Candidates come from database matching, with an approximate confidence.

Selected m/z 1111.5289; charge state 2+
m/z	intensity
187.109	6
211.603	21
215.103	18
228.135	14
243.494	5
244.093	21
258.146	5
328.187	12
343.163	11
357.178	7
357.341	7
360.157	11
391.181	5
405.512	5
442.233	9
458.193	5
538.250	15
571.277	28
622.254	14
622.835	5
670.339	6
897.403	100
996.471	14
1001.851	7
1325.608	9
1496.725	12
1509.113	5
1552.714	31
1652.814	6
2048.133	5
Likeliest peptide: DVINEVGGIDVDVPFDFDEK (secure, 99%)
Cleavages seen: 10 of 19
Protein: Polyisoprenyl-teichoic acid--peptidoglycan teichoic acid transferase TagV (tagV, P96499)
Observed mass: 2221.043 Da
Peaks accounted for:
187.109	6	a2
211.603	21	?
215.103	18	b2
228.135	14	int IN
243.494	5	?
244.093	21	int NE
258.146	5	y2-H2O
328.187	12	b3
343.163	11	int NEV
357.178	7	int INE
357.341	7	?
360.157	11	int PFD
391.181	5	y3
405.512	5	?
442.233	9	b4
458.193	5	?
538.250	15	y4
571.277	28	b5
622.254	14	int PFDFD
622.835	5	?
670.339	6	b6
897.403	100	y7
996.471	14	y8
1001.851	7	?
1325.608	9	y11
1496.725	12	?
1509.113	5	?
1552.714	31	y14
1652.814	6	?
2048.133	5	?

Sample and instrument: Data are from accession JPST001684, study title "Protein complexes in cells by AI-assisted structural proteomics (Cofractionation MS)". Sample organism: Bacillus subtilis subsp. subtilis str. 168. The study maps protein–protein interactions in Bacillus subtilis by combining in-cell crosslinking MS, co-fractionation MS and AlphaFold-Multimer structure prediction. In this co-fractionation dataset, lysates of cells crosslinked in vivo with DSSO and of untreated cells (three replicates each) were separated by size exclusion chromatography and fractions analysed by label-free LC-MS/MS to compare co-elution profiles. Sample details: strain: 168. Digestion of the proteins employed trypsin. MS instrument: Q Exactive.